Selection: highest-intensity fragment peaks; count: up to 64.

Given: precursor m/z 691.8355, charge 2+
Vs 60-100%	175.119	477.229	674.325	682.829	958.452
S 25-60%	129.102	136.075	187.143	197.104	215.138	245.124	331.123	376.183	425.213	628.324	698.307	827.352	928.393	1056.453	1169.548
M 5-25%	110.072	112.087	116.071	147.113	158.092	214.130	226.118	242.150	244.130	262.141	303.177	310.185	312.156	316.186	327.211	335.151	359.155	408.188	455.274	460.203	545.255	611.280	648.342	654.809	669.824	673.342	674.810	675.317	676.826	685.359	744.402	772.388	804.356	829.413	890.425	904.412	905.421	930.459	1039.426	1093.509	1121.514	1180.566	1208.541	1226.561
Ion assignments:
* 175.119 = y1 +R
* 425.213 = y3 +YS
* 611.280 = y5 +GE
* 698.307 = y6 +S
* 827.352 = y7 +E
* 928.393 = y8 +T
* 1056.453 = y9 +Q
* 1169.548 = y10 +L
* 214.130 = b2 +GR
* 327.211 = b3 +L
* 455.274 = b4 +Q
* 685.359 = b6 +TE
* 772.388 = b7 +S
* 829.413 = b8 +G
* 958.452 = b9 +E
* 1121.514 = b10 +Y
* 1208.541 = b11 +S
* 158.092 = y1-NH3
* 245.124 = y2-NH3
* 408.188 = y3-NH3
* 1039.426 = y9-NH3
* 654.809 = y11-NH3^2
* 197.104 = b2-NH3
* 310.185 = b3-NH3
* 930.459 = a9
* 682.829 = precursor-H2O^2
* 242.150 = internal LQ
* 359.155 = internal QTE
* 112.087 = R-NH3 immonium
* 136.075 = Y immonium
Best match: GRLQTESGEYSR
Conf.: 99%
Modifications: none
Elemental formula: C56H91N19O22
Calculated mass: 1381.6586 Da
Share of listed intensity explained: 55%
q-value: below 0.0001
Protein match: Myosin-1 (Myh1, Q5SX40)
Position in protein: 1285-1296
Protein's organism: Mus musculus
Precursor neutral mass: 1381.656 Da
Order not shown by the fragments: G1-R2

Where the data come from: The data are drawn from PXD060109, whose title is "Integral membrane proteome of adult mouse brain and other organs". Species of origin: Mus musculus. Sample conditions: genotype: wild type; material: skeletal muscle; extract: integral membrane fraction (carbonate-extracted); time: adult. Digestion was done with trypsin.